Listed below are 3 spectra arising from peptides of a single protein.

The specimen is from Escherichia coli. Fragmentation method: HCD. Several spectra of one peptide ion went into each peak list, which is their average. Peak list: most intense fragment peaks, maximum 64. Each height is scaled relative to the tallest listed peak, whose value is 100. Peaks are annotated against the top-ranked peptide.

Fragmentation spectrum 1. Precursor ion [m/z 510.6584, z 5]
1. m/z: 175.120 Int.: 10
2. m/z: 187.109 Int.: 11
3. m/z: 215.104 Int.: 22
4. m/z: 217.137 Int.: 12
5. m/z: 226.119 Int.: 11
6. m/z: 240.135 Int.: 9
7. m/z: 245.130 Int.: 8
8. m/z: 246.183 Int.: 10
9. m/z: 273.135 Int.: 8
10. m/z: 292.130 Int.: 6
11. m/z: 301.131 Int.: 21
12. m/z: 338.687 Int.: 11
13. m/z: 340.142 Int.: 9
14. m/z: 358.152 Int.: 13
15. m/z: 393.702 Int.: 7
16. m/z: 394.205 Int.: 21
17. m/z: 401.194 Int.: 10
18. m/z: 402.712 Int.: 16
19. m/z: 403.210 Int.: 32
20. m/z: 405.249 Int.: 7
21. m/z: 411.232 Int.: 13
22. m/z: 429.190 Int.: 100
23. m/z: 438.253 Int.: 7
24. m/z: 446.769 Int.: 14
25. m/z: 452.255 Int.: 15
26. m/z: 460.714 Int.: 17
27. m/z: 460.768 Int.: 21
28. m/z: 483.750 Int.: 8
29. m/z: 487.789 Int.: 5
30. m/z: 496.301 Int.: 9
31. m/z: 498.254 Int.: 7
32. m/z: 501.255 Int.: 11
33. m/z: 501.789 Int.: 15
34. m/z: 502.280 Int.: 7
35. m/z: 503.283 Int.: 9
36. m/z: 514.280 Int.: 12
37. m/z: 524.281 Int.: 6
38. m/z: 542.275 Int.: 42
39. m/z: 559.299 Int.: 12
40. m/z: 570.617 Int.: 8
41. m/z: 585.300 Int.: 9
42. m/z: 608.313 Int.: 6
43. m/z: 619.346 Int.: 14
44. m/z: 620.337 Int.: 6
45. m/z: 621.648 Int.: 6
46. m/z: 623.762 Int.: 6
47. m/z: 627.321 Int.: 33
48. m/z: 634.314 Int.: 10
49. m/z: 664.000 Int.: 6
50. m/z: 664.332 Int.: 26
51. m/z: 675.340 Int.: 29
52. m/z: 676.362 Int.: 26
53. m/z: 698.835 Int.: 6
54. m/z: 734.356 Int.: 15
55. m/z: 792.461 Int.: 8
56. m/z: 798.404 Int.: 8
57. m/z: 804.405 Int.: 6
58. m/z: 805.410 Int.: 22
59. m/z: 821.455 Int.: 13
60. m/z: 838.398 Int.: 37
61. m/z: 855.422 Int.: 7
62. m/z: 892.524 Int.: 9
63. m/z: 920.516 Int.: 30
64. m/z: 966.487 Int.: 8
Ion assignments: 246.183 -> y2+, 273.135 -> a2+, 292.130 -> int YGA, 301.131 -> b2+, 340.142 -> b3-H2O+, 358.152 -> b3+, 401.194 -> a4+, 429.190 -> b4+, 483.750 -> y8++, 503.283 -> y4+, 514.280 -> a5+, 542.275 -> b5+, 570.617 -> y15+++, 608.313 -> y16+++, 627.321 -> y17+++, 634.314 -> y11++, 675.340 -> y6+, 698.835 -> y12++, 734.356 -> y13++, 798.404 -> y14++, 838.398 -> y7+, 855.422 -> y15++, 966.487 -> y8+
Interpretation: HYGALQGLNKAETAEKYGDEQVK
Match confidence: very strong

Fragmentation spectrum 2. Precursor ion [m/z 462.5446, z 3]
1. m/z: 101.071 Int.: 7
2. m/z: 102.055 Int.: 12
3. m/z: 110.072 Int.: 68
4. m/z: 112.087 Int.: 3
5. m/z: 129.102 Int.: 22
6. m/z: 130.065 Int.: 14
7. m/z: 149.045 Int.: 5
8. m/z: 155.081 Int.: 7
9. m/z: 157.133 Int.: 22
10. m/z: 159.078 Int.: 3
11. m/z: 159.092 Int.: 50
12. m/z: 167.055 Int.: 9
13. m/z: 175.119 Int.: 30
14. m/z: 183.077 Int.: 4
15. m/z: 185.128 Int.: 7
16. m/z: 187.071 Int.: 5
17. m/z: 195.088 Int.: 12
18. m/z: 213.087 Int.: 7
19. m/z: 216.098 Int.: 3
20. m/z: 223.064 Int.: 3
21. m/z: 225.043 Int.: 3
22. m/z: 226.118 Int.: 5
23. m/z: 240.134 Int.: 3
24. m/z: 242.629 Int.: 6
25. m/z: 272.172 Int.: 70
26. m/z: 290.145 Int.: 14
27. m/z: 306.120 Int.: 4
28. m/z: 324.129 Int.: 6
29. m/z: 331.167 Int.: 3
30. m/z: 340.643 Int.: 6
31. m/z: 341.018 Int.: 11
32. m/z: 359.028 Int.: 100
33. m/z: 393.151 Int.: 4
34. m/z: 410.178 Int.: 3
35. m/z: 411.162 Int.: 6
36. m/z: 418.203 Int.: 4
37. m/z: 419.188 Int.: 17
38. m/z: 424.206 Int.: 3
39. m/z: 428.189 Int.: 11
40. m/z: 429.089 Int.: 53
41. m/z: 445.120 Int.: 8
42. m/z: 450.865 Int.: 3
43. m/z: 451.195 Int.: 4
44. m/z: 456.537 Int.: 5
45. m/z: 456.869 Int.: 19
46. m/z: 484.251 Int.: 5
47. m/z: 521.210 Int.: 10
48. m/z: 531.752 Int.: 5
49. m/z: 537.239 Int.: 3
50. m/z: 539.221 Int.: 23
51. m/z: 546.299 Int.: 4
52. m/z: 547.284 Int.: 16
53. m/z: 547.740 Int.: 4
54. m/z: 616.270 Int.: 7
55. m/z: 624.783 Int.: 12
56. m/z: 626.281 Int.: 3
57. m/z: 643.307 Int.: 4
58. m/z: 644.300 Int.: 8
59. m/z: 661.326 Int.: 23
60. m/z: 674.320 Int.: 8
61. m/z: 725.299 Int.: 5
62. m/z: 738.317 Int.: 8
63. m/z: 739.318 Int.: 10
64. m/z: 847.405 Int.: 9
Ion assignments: 101.071 -> imm(Q), 102.055 -> imm(E), 110.072 -> imm(H), 112.087 -> imm(R-NH3), 159.078 -> int GE-CO, 159.092 -> imm(W), 175.119 -> y1+, 187.071 -> int GE, 195.088 -> b2+, 216.098 -> int SQ, 290.145 -> y2+, 306.120 -> b3-H2O+, 324.129 -> b3+, 331.167 -> y5++, 393.151 -> b4-H2O+, 411.162 -> b4+, 419.188 -> y3+, 424.206 -> y6++, 456.537 -> p-H2O+++, 456.869 -> p-NH3+++, 521.210 -> b5-H2O+, 531.752 -> y8++, 539.221 -> b5+, 547.284 -> y4+, 616.270 -> y10-NH3++, 624.783 -> y10++, 644.300 -> y5-NH3+, 661.326 -> y5+, 725.299 -> b6+, 847.405 -> y6+
Interpretation: HGESQWNKEN[Deamidated]R
Match confidence: very strong

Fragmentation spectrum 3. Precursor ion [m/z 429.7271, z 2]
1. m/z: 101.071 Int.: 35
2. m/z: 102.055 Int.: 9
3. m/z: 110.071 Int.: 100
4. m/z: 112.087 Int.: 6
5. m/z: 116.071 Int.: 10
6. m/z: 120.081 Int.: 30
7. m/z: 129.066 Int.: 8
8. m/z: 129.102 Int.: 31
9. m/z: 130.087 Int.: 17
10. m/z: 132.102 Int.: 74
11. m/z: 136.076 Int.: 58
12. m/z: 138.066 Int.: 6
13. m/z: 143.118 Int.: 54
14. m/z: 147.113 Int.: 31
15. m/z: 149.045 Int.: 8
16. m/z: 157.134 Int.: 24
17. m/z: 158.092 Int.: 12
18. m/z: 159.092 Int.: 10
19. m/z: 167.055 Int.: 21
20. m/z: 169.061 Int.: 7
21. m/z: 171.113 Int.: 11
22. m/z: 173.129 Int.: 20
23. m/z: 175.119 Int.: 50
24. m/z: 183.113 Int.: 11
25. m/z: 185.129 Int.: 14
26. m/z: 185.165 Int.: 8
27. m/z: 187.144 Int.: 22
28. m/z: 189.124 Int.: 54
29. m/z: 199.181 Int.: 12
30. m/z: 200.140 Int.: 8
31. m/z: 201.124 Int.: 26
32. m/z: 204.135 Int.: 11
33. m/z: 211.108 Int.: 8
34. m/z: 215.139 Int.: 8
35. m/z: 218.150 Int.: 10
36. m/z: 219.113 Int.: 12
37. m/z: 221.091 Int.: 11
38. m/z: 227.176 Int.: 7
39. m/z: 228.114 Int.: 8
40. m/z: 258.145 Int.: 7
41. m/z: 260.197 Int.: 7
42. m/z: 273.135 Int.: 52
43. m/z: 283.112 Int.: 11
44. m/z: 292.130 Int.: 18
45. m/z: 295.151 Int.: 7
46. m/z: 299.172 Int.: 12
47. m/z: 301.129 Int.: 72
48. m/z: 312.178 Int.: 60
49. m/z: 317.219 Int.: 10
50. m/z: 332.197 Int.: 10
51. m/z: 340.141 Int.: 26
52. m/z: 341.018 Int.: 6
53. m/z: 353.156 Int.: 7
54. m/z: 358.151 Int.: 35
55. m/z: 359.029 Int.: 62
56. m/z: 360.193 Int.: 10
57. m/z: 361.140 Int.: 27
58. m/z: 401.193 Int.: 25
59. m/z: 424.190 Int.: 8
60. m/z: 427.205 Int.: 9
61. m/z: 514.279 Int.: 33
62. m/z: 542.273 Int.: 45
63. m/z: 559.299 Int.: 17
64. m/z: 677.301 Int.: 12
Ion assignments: 101.071 -> imm(Q), 110.071 -> imm(H), 132.102 -> y1+, 136.076 -> imm(Y), 171.113 -> y2-H2O+, 189.124 -> y2+, 273.135 -> a2+, 292.130 -> int YGA, 299.172 -> y3-H2O+, 301.129 -> b2+, 340.141 -> b3-H2O+, 358.151 -> b3+, 514.279 -> a5+, 542.273 -> b5+
Interpretation: HYGALQGL
Match confidence: very strong

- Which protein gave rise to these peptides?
  2,3-bisphosphoglycerate-dependent phosphoglycerate mutase (gpmA, P62707).

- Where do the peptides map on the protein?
  HGESQWNKENR (11-21), HYGALQGL (91-98), HYGALQGLNKAETAEKYGDEQVK (91-113).

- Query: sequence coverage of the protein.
  The sequence coverage is 34 of 250 residues, equal to 14%.